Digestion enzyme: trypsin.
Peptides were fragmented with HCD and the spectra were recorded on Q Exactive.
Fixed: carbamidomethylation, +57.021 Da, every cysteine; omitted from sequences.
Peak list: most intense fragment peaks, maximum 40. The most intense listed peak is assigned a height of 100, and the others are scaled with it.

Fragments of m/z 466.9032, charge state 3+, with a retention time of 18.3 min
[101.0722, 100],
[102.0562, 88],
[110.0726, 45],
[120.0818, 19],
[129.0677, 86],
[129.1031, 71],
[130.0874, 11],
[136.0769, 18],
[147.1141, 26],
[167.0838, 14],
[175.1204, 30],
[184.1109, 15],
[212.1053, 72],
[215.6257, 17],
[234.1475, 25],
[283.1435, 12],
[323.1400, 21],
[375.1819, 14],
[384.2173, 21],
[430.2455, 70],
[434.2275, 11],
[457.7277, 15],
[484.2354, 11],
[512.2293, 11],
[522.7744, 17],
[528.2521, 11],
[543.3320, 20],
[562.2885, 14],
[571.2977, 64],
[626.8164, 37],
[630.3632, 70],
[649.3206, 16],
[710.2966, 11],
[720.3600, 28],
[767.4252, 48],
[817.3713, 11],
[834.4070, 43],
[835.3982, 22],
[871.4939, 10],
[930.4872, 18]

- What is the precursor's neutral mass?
  Applying (m/z − 1.00728) × 3 yields 1397.688 Da.

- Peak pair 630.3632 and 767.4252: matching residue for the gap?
  The gap is 137.0620, which matches histidine (H), residue mass 137.0589.

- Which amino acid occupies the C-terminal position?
  Arginine (R).

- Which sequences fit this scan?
  GAEPNYHSLPSAR - very high, 99%

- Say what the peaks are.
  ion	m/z
y_1	175.1204
y_4	430.2455
y_4^2+	215.6257
y_5	543.3320
y_6	630.3632
y_7	767.4252
y_7^2+	384.2173
y_8	930.4872
y_9^2+	522.7744
y_10^2+	571.2977
b_2	129.0677
y_10-H2O^2+	562.2885
y_11-H2O^2+	626.8164
a_2	101.0722
PN-CO internal	184.1109
PN internal	212.1053
PNYH internal	512.2293
imm E	102.0562
imm H	110.0726
imm Y	136.0769

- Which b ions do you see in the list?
  b2.

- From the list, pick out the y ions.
  y1, y4, y5, y6, y7, y8, y9 and y10.

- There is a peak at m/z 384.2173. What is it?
  mz=384.2173; ion=y_7^2+; description=the last 7 residues (HSLPSAR), charge 2+